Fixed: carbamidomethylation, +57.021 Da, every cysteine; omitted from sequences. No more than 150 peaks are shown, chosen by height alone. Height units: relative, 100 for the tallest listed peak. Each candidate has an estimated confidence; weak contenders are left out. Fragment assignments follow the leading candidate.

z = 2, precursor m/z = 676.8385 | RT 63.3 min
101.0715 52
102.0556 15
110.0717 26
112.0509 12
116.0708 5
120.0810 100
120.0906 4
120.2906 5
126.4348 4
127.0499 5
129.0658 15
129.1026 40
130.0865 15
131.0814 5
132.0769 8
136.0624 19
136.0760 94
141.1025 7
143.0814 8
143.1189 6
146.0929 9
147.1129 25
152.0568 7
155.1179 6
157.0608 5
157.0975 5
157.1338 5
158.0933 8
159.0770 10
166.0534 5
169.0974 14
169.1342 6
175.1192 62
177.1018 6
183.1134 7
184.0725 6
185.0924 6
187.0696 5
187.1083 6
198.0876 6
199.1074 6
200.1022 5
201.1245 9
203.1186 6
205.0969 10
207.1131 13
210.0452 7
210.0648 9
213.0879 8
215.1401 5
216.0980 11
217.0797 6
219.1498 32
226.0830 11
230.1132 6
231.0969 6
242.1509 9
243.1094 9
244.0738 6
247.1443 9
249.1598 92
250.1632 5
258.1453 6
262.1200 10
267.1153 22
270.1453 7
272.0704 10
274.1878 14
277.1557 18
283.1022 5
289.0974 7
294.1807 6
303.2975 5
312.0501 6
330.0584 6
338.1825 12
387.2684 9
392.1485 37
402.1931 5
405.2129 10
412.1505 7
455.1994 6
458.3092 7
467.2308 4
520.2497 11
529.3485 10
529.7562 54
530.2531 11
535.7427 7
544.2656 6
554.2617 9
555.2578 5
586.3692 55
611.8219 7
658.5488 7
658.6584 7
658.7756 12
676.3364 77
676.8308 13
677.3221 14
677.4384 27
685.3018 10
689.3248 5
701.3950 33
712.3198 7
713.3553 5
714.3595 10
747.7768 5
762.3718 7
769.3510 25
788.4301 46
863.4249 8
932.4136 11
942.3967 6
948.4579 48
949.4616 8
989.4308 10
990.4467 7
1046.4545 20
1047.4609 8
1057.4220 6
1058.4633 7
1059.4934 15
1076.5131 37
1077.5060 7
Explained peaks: 136.0760 = Y immonium; 249.1598 = a2; 175.1192 = y1; 586.3692 = y6; 529.7562 = y10-H2O 2+; 101.0715 = Q immonium; 948.4579 = y9; 788.4301 = y8; 1076.5131 = y10; 701.3950 = y7; 277.1557 = b2; 1059.4934 = y10-NH3; 274.1878 = y2; 530.2531 = y10-H2O 2+ 13C; 529.3485 = y5; 405.2129 = b3; 387.2684 = y3; 949.4616 = y9 13C; 158.0933 = y1-NH3; 458.3092 = y4; 250.1632 = a2 13C; 200.1022 = internal GAA
Proposed peptide: YIQCSN[Deamidated]GAAIVR
Probability: 0.99
Modifications: deamidation on N6 | Formula: C57H93N17O19S | Calculated monoisotopic mass: 1351.6554 Da | Bonds covered: 10 of 11 | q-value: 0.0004 | Protein match: Chitin-binding domain protein cbd-1 (cbd-1, O45599) | Residues: 708-719

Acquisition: The study covers Caenorhabditis elegans and Homo sapiens. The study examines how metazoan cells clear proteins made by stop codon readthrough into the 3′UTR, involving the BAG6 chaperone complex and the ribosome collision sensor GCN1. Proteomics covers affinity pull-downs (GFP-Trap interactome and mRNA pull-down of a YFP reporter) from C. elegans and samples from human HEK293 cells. Digested with trypsin. Recorded with HCD fragmentation (instrument: Q Exactive HF).